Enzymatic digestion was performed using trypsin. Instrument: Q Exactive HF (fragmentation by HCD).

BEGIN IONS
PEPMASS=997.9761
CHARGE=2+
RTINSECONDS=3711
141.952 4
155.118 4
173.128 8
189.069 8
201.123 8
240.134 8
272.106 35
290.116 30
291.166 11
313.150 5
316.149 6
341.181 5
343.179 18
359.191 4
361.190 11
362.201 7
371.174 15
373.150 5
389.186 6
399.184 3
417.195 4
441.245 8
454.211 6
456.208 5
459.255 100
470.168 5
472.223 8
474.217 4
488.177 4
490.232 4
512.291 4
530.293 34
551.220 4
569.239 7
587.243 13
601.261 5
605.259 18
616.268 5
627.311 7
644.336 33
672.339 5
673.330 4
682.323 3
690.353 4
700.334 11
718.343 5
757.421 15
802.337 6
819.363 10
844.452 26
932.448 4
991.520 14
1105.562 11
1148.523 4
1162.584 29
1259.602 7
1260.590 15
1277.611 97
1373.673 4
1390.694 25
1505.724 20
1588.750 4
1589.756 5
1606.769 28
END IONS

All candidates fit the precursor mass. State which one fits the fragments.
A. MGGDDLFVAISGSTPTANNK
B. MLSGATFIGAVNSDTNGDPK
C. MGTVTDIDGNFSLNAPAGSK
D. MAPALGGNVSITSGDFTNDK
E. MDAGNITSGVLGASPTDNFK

(C)

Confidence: secure
Ion assignments: int. TV-CO = 173.13, b2 = 189.07, int. TV = 201.12, int. APA = 240.13, b3-H2O = 272.11, b3 = 290.12, y3 = 291.17, int. PAGS = 313.15, int. VTD = 316.15, int. GTVT = 359.19, a4 = 361.19, y4 = 362.20, b4-H2O = 371.17, b4 = 389.19, int. TVTD = 417.20, y5-H2O = 441.25, y5 = 459.26, b5-H2O = 472.22, b5 = 490.23, y6 = 530.29, b6-H2O = 587.24, b6 = 605.26, y7-NH3 = 627.31, y7 = 644.34, a7 = 690.35, b7-H2O = 700.33, b7 = 718.34, y8 = 757.42, y9 = 844.45, y19++ = 932.45, y10 = 991.52, y11 = 1105.56, y12 = 1162.58, y13-H2O = 1259.60, y13-NH3 = 1260.59, y13 = 1277.61, y14-NH3 = 1373.67, y14 = 1390.69, y15 = 1505.72, y16-H2O = 1588.75, y16-NH3 = 1589.76, y16 = 1606.77